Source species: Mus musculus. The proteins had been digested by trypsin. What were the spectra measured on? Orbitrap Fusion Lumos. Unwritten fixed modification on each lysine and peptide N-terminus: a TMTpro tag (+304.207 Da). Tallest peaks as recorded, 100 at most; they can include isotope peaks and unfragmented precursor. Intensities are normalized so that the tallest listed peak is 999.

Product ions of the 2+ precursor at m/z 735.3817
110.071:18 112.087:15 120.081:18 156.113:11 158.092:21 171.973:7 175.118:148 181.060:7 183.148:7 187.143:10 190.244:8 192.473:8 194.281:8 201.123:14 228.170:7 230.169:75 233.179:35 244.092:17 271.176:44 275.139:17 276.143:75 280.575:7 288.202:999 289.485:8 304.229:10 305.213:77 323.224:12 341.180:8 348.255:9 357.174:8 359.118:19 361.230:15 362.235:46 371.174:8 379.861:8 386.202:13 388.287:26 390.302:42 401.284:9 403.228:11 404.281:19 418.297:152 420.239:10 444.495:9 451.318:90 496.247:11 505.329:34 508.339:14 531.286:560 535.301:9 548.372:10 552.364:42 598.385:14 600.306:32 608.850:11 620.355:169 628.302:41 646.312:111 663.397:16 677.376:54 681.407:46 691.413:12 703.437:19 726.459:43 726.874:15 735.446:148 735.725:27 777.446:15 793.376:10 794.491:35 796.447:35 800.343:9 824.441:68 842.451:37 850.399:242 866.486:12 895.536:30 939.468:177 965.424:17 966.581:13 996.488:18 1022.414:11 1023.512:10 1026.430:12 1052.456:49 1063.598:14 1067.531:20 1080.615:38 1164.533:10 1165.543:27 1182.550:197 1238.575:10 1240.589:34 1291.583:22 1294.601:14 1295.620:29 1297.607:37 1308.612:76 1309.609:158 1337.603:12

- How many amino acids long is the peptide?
  11 residues in total.

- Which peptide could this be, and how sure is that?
  * LSDGFN(+0.98)GADLR, probability 0.99

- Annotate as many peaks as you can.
  m/z 175.118: y1
m/z 288.202: y2
m/z 403.228: y3
m/z 531.286: y5
m/z 646.312: y6
m/z 793.376: y7
m/z 850.399: y8
m/z 965.424: y9
m/z 1052.456: y10
m/z 418.297: b1
m/z 505.329: b2
m/z 620.355: b3
m/z 677.376: b4
m/z 824.441: b5
m/z 939.468: b6
m/z 996.488: b7
m/z 1067.531: b8
m/z 1182.550: b9
m/z 1295.620: b10
m/z 158.092: y1-NH3
m/z 271.176: y2-NH3
m/z 386.202: y3-NH3
m/z 628.302: y6-H2O
m/z 1164.533: b9-H2O
m/z 390.302: a1
m/z 796.447: a5
m/z 244.092: internal-N(+0.98)GA
m/z 357.174: internal-GADL
m/z 359.118: internal-N(+0.98)GAD
m/z 112.087: Imm-R-NH3
m/z 120.081: Imm-F
m/z 305.213: tag ion

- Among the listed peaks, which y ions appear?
  y1, y2, y3, y5, y6, y7, y8, y9 and y10.

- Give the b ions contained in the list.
  b1, b2, b3, b4, b5, b6, b7, b8, b9 and b10.

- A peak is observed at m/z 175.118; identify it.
  m/z 175.118, ion y1, the last residue (R), charge 1+.